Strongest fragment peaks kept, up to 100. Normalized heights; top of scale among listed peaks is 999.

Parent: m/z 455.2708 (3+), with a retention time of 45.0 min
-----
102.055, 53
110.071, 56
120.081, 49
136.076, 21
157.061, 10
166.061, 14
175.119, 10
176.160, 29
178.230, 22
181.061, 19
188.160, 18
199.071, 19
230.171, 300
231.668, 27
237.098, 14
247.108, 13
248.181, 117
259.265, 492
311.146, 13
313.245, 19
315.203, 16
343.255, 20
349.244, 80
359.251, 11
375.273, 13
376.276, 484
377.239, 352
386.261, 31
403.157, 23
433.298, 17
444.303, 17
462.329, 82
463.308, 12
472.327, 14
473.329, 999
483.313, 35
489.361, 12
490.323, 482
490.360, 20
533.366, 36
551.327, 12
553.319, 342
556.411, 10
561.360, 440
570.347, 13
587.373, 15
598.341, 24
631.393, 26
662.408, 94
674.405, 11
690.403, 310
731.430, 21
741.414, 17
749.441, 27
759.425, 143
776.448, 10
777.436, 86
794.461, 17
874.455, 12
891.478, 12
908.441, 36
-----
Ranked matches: {"[+229.1629]-FIAESNPK[+229.1629]": 0.99}
Molecular formula: C57[13C]8H104N12[15N]2O17
Monoisotopic mass: 1362.7913 Da
Explained intensity: 71%
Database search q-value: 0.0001
Source protein: Sporulation protein YkvU (ykvU, O31686)
Position in protein: 66-73
Organism: Bacillus subtilis
Marked peaks:
102.055  immonium E
120.081  immonium F
230.171  intact tag
349.244  a(1)
359.251  y(1)-NH3
376.276  y(1)
377.239  b(1)
462.329  a(2)
473.329  y(2)
490.323  b(2)
533.366  a(3)
561.360  b(3)
570.347  y(3)-NH3
587.373  y(3)
662.408  a(4)
674.405  y(4)
690.403  b(4)
749.441  a(5)
759.425  b(5)-H2O
777.436  b(5)
874.455  b(6)-NH3
891.478  b(6)

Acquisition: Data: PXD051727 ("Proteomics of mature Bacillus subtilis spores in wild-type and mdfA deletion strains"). Source organism: Bacillus subtilis PY79. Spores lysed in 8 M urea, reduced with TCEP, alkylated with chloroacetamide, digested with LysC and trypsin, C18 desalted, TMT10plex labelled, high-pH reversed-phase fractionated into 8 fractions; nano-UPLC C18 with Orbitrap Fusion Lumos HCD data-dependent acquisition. Sample conditions: strain: PY79; material: mature spores; extract: high pH reversed-phase peptide fraction; fraction: 5. The enzyme used for digestion was trypsin.